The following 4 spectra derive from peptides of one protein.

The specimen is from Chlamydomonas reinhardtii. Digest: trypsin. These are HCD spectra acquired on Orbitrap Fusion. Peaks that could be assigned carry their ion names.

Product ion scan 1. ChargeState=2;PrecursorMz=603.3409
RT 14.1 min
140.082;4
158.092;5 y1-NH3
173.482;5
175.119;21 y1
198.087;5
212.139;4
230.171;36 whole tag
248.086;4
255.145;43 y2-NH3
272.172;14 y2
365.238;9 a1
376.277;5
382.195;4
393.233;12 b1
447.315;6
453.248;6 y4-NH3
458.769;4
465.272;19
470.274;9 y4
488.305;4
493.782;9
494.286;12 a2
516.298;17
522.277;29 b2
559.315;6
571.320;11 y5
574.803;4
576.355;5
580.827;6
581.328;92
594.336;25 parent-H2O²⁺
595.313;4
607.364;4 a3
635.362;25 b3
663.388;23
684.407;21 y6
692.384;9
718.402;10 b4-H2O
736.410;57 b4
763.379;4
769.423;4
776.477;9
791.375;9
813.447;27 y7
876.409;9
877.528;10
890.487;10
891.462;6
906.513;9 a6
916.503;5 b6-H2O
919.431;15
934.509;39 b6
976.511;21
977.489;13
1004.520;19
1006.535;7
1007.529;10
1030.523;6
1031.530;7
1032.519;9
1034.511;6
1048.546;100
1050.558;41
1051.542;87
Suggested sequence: (+229.16)-YEITPTPR
ID confidence: near certain
Alternatives: none

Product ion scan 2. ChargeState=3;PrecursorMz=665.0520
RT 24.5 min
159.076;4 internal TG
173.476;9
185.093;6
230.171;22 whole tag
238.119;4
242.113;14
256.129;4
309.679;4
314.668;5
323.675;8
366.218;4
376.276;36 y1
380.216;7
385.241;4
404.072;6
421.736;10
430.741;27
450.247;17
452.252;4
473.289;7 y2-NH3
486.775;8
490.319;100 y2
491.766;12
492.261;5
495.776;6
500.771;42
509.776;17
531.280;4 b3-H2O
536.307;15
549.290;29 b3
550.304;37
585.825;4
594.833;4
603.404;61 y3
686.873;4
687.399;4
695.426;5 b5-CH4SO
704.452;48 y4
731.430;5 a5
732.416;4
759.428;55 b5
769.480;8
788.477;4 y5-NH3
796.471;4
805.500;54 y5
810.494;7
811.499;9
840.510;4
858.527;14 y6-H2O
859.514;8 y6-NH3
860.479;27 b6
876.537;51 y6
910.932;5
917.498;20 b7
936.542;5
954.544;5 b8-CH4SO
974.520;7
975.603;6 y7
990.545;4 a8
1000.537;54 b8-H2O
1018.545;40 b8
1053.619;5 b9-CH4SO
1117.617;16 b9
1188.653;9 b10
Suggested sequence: (+229.16)-AM(+15.99)TPLTGTVATTLNK(+229.16)
ID confidence: near certain
Alternatives: none

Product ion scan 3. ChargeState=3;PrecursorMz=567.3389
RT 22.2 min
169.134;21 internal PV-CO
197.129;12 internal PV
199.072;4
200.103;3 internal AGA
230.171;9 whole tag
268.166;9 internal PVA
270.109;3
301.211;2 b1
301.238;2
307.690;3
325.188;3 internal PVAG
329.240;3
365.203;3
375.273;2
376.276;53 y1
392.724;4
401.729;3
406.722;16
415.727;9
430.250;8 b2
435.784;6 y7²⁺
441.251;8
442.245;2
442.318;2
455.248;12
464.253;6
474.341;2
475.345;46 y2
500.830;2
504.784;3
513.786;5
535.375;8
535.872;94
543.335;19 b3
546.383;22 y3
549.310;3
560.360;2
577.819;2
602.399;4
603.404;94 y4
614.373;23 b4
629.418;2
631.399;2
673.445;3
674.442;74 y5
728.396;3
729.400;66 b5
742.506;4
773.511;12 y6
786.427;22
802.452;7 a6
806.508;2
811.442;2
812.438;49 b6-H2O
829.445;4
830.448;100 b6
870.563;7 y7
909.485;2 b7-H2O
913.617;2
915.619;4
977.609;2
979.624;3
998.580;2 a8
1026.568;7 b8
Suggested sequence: (+229.16)-AELADTPVAGAVK(+229.16)
ID confidence: near certain
Alternatives: none

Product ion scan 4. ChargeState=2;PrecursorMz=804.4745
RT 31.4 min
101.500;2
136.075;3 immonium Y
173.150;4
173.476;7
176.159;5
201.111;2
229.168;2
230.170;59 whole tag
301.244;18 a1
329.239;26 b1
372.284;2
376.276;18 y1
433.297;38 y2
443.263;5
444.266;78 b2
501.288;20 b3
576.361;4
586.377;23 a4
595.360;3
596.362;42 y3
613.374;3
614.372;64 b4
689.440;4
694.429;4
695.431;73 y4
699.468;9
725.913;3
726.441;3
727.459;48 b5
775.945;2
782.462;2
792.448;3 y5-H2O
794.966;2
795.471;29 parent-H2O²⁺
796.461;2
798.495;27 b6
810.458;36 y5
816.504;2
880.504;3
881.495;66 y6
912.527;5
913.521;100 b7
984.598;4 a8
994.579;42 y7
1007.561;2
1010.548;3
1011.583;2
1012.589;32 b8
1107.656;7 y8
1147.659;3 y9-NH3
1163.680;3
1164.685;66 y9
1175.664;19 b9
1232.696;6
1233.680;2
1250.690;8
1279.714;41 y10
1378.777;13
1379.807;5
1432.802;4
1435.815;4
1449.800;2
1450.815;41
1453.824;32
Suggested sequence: (+229.16)-VDGLIADVYGK(+229.16)
ID confidence: near certain
Alternatives: none

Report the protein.
Reticulon-like protein (CHLRE_16g689087v5, A8JAH1).

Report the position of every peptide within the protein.
AELADTPVAGAVK (19-31), VDGLIADVYGK (246-256), AMTPLTGTVATTLNK (327-341), YEITPTPR (342-349).

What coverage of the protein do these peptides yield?
Residue count: 47 covered of 353 total (13%).